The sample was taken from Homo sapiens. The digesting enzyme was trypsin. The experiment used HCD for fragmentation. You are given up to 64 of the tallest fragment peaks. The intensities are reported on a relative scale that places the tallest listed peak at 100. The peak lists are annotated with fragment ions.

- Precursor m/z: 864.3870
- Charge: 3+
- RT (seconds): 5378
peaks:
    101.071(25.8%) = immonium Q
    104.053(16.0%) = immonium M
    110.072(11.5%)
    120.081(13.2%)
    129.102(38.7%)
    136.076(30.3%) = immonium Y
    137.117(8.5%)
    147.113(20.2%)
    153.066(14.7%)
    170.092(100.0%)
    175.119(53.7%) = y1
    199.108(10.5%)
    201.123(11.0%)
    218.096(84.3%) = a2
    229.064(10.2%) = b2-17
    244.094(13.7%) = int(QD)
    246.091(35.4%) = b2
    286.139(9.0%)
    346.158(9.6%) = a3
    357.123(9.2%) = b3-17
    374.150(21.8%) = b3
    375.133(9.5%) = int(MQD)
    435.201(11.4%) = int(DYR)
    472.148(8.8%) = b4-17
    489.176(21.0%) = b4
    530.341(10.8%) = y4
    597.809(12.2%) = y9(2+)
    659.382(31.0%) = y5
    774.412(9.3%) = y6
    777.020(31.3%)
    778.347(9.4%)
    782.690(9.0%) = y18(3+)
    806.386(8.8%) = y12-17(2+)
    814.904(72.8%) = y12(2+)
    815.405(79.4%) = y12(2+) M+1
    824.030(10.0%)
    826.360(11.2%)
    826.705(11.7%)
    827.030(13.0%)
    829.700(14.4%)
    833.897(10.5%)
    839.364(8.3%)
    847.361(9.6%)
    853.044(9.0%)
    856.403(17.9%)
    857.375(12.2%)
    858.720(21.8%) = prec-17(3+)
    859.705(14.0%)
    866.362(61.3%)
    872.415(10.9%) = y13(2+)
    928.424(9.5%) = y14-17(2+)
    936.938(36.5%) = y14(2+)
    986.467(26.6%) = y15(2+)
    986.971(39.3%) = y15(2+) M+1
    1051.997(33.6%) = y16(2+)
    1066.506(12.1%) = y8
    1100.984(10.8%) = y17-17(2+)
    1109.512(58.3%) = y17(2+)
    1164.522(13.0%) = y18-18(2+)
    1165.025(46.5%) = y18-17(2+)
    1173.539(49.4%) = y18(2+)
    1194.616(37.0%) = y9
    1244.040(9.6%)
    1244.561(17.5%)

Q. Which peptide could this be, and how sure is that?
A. NMQDMVEDYRN(+0.98)KYEDEINKR [confident]